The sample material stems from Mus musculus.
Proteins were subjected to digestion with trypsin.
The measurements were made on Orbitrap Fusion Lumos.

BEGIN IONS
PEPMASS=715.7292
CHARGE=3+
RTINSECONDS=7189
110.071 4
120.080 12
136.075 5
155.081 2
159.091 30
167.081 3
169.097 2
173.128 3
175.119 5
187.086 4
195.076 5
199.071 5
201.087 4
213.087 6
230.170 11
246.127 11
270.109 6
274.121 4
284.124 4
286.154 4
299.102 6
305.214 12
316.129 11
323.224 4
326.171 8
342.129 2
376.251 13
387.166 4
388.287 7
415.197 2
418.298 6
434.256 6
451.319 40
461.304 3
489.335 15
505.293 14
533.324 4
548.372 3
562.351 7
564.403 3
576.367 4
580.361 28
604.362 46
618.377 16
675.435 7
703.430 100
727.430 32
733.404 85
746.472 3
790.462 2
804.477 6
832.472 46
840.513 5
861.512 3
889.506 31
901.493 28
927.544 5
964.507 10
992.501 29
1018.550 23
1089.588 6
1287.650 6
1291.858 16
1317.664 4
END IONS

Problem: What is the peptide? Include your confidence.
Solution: {"(+304.21)-EAVVWEAESLFEK(+304.21)": "99%"}

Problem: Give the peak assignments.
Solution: 703.430 = b4 | 604.362 = b3 | 451.319 = y1 | 727.430 = y3 | 889.506 = b5 | 159.091 = imm. W | 580.361 = y2 | 1018.550 = b6 | 505.293 = b2 | 120.080 = imm. F | 305.214 = whole tag | 316.129 = internal WE | 562.351 = y2-H2O | 675.435 = a4 | 434.256 = b1 | 1089.588 = b7 | 1287.650 = b9-H2O | 927.544 = y5 | 840.513 = y4 | 576.367 = a3 | 201.087 = internal EA | 387.166 = internal WEA | 286.154 = internal VW | 861.512 = a5 | 415.197 = internal VWE

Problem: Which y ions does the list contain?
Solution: y1, y2, y3, y4 and y5.

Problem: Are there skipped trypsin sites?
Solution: No site was missed.

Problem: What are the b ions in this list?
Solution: b1, b2, b3, b4, b5, b6 and b7.